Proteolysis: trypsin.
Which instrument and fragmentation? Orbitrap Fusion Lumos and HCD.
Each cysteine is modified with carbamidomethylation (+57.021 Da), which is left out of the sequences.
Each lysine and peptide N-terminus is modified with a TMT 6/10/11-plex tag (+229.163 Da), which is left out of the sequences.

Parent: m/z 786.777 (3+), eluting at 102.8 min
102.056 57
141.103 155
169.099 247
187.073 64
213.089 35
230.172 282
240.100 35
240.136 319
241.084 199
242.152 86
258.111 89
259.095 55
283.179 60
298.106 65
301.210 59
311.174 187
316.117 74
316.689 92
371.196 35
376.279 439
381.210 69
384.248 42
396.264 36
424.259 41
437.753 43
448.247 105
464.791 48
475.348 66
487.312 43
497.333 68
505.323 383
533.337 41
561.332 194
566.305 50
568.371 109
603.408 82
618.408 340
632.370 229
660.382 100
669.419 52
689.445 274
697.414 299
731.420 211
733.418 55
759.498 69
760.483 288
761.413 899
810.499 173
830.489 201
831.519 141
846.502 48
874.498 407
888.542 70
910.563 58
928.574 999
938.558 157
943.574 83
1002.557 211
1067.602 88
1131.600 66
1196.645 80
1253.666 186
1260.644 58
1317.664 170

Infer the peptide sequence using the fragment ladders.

The precursor ion (m/z 786.777, charge 3+) has a neutral mass of 2357.309 Da.

The y ladder begins at 19.018 (water plus a proton) and is read from the C-terminus:
y1 376.279: +357.261 = K(+229.16)
y2 505.323: +129.044 = E
y3 618.408: +113.085 = L/I
y4 689.445: +71.037 = A
y5 760.483: +71.038 = A
y6 831.519: +71.036 = A
y7 928.574: +97.055 = P
Mass difference, last y ion to MH+: 1429.74 = a stretch that the mass alone does not identify

b series, N-terminal end first, starting from the mass of a proton (1.007):
b1 301.210: +300.203 = A with the terminal +229.16
b2 448.247: +147.037 = M(+15.99)
b3 561.332: +113.085 = L/I
b4 632.370: +71.038 = A
b5 761.413: +129.043 = E
b6 874.498: +113.085 = L/I
b7 1002.557: +128.059 = Q
b8 1131.600: +129.043 = E
b9 1260.644: +129.044 = E
b10 1317.664: +57.020 = G

Across the two ladders, b 1317.664 to the complement of y 928.574: 113.09 = L/I

So the match is AM[Oxidation]LAELQEEGIPAAALEK, and its mass works out to 2357.292 Da. These steps cannot tell L from I.

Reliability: 99%
Fragment annotation: imm(E) 102.06 | internal-PA-CO 141.10 | internal-PA 169.10 | internal-EG 187.07 | intact tag 230.17 | internal-QE-H2O 240.10 | internal-PAA 240.14 | internal-EE-H2O 241.08 | internal-LQ 242.15 | internal-QE 258.11 | internal-EE 259.10 | internal-EEG-H2O 298.11 | b1 301.21 | internal-PAAA 311.17 | internal-EEG 316.12 | internal-ELQ 371.20 | y1 376.28 | b2-CH4SO 384.25 | internal-PAAAL 424.26 | b2 448.25 | y7^2 464.79 | y2-H2O 487.31 | b3-CH4SO 497.33 | y2 505.32 | a3 533.34 | b3 561.33 | b4-CH4SO 568.37 | y3 618.41 | b4 632.37 | y4 689.45 | b5-CH4SO 697.41 | a5 733.42 | y5 760.48 | b5 761.41 | b6-CH4SO 810.50 | y6 831.52 | a6 846.50 | b6 874.50 | y7-H2O 910.56 | y7 928.57 | b7-CH4SO 938.56 | b7 1002.56 | b8-CH4SO 1067.60 | b8 1131.60 | b9-CH4SO 1196.65 | b10-CH4SO 1253.67 | b9 1260.64 | b10 1317.66